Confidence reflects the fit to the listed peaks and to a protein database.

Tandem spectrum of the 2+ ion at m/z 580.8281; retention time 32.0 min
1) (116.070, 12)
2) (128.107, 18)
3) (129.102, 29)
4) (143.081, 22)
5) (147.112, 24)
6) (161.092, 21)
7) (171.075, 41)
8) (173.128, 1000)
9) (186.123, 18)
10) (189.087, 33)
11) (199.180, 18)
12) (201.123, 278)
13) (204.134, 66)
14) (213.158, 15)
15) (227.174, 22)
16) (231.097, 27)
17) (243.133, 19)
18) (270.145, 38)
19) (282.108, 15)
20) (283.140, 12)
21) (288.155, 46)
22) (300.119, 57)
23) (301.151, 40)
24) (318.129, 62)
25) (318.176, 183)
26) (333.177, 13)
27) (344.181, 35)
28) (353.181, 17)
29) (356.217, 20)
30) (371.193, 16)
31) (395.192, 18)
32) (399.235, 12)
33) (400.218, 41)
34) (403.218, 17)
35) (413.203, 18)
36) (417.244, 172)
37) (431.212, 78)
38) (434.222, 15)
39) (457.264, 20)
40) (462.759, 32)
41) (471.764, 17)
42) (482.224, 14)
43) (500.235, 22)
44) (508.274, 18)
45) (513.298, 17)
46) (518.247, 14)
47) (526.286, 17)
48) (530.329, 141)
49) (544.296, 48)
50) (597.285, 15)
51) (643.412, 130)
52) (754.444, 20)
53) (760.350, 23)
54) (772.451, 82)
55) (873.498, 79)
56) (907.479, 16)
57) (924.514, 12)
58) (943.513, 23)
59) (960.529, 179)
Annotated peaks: 173.128 (a2), 201.123 (b2), 318.176 (y3), 960.529 (y9), 417.244 (y4), 530.329 (y5), 643.412 (y6), 772.451 (y7), 873.498 (y8), 431.212 (internal LSTE), 204.134 (y2), 318.129 (internal STE), 300.119 (internal STE-H2O), 288.155 (b3), 400.218 (y4-NH3), 171.075 (internal ST-H2O), 301.151 (y3-NH3), 270.145 (b3-H2O), 344.181 (internal TEI), 189.087 (internal ST), 129.102 (y1-H2O), 231.097 (internal TE), 147.112 (y1), 943.513 (y9-NH3), 500.235 (b5-H2O), 227.174 (internal II), 161.092 (internal ST-CO), 356.217 (internal EII), 754.444 (y7-H2O), 457.264 (internal TEII), 243.133 (internal EI), 186.123 (y2-H2O), 199.180 (internal II-CO), 471.764 (y9-H2O++), 513.298 (y5-NH3), 371.193 (b4-H2O), 213.158 (internal IV), 518.247 (b5), 399.235 (y4-H2O)
Putative IDs:
- SLSTEIIVNGK 0.99
Elemental formula: C50H89N13O18; Precursor mass error: -2.8 ppm; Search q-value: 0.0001; Measured neutral mass: 1159.642 Da; Residues whose order the peaks leave open: S1-L2

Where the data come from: Proteins were proteolysed with trypsin. MS2 spectra: HCD, acquired on Orbitrap Exploris 480.